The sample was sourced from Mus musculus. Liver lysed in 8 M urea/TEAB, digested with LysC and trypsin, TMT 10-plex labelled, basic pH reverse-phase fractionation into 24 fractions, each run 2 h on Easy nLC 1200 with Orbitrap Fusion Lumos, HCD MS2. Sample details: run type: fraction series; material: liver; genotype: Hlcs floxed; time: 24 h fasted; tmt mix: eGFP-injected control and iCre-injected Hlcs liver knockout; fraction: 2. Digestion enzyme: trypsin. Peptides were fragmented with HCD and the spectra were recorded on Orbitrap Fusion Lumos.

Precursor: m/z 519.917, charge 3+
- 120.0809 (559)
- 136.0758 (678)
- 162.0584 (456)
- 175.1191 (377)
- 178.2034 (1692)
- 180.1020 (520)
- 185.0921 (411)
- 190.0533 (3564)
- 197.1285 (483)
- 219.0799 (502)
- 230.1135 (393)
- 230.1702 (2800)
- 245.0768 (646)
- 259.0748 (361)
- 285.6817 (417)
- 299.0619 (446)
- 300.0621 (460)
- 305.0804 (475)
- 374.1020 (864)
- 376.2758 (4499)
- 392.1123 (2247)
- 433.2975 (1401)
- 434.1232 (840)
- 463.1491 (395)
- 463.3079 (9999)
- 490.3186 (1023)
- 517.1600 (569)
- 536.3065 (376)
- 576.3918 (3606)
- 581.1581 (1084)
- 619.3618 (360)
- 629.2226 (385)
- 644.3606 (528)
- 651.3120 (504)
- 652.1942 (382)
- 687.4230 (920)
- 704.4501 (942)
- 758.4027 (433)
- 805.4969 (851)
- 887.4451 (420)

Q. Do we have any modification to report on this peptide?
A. Yes. Modification list: acetylation on the N-terminus, oxidation on M1, oxidation on M4 and a TMT 6/10/11-plex tag on K11.

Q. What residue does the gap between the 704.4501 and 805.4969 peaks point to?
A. The two peaks differ by 101.0468; this matches threonine (T), residue mass 101.0477.

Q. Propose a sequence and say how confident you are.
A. [Acetyl]-M[Oxidation]DEM[Oxidation]ATTQISK[TMT6plex] (prob. 0.99)

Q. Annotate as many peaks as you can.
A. 463.3079 (y2), 376.2758 (y1), 576.3918 (y3), 190.0533 (b1), 230.1702 (intact tag), 392.1123 (int. DEM[Oxidation]), 581.1581 (b4), 704.4501 (y4), 687.4230 (y4-NH3), 374.1020 (int. DEM[Oxidation]-H2O), 805.4969 (y5), 434.1232 (b3), 245.0768 (int. DE), 517.1600 (b4-CH4SO), 219.0799 (int. M[Oxidation]A), 305.0804 (b2), 162.0584 (a1), 463.1491 (int. DEM[Oxidation]A), 230.1135 (int. TQ), 652.1942 (b5)